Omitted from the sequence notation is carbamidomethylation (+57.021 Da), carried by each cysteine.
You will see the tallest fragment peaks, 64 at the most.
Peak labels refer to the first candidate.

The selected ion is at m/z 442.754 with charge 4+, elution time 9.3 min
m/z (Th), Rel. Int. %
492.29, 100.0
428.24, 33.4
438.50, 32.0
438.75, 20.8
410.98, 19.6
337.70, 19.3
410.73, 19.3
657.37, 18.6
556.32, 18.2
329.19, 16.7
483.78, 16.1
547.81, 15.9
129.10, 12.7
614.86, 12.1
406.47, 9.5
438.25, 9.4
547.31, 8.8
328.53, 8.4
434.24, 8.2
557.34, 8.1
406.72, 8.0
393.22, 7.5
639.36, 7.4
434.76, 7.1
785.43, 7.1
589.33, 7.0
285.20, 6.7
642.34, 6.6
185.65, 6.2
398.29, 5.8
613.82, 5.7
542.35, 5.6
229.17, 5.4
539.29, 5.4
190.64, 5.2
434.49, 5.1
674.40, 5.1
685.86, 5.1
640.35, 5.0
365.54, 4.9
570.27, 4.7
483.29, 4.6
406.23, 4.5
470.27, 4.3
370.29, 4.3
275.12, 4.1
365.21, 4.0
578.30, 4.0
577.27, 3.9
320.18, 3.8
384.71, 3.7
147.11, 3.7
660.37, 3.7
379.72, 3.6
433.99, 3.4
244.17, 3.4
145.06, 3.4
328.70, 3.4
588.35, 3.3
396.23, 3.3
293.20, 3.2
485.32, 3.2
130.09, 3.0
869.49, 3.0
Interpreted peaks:
mz,ion
147.11,y1 +K
588.35,y5
492.29,y9^2+
328.53,y9^3+
556.32,y10^2+ +Q
642.34,y12^2+ +GD
685.86,y13^2+ +S
285.20,b2 +RK
398.29,b3 +L
485.32,b4 +S
657.37,b6 +GD
329.19,b6^2+
785.43,b7 +Q
393.22,b7^2+
129.10,y1-H2O
130.09,y1-NH3
470.27,y4-NH3
869.49,y8-NH3
434.76,y8-H2O^2+
483.29,y9-H2O^2+
483.78,y9-NH3^2+
547.31,y10-H2O^2+
547.81,y10-NH3^2+
190.64,b3-H2O^2+
639.36,b6-H2O
320.18,b6-H2O^2+
370.29,a3
438.25,p-H2O^4+
438.50,p-NH3^4+
145.06,internal SG
396.23,internal PAAR
438.75,p-NH3^4+ isotope
Possible peptides:
1) RKLSGDQPAARTPRSK (confidence 99%)
Chemical formula: C73H130N28O23
Share of listed intensity explained: 61%
Observed mass: 1766.987 Da

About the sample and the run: The sample derives from Homo sapiens. Sample conditions: strain: U2OS; treatment: untreated; time: 0 h; extract: His10-SUMO-2 conjugate purification (denaturing). The digest was prepared with trypsin. Fragmentation mode: HCD.